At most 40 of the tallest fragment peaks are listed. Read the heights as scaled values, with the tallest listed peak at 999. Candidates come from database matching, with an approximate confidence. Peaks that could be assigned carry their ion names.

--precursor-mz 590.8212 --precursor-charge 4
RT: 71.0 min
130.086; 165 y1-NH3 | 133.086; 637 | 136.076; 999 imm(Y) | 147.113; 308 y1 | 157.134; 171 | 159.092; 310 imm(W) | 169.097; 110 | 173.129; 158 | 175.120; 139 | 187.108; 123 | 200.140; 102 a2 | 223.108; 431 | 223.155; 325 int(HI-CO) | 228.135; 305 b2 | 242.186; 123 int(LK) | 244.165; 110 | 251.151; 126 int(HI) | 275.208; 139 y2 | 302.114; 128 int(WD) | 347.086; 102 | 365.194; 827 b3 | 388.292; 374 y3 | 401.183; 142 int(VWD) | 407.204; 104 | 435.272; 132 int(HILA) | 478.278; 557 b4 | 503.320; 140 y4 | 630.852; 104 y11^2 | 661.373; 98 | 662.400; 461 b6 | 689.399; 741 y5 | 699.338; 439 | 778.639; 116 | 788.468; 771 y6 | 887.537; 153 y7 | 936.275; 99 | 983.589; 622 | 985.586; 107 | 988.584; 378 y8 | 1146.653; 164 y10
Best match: VQHILASTSYNGTTVVWDLKK, 0.99
PTMs: none
Formula: C107H170N28O32
Monoisotopic mass: 2359.2536 Da
Intensity explained: 69%
Cleavages seen: 14 of 20
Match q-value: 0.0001
Organism: Cajanus cajan
Neutral mass: 2359.256 Da
Order not fixed by the main ion series: V1-Q2, L5-A6, S7-Y10, G12-T13

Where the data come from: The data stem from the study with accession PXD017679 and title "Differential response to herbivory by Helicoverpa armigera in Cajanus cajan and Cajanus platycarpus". The sample was obtained from Cajanus cajan. The sample: material: leaf. Proteins were proteolysed with trypsin. The spectra were recorded on Q Exactive HF.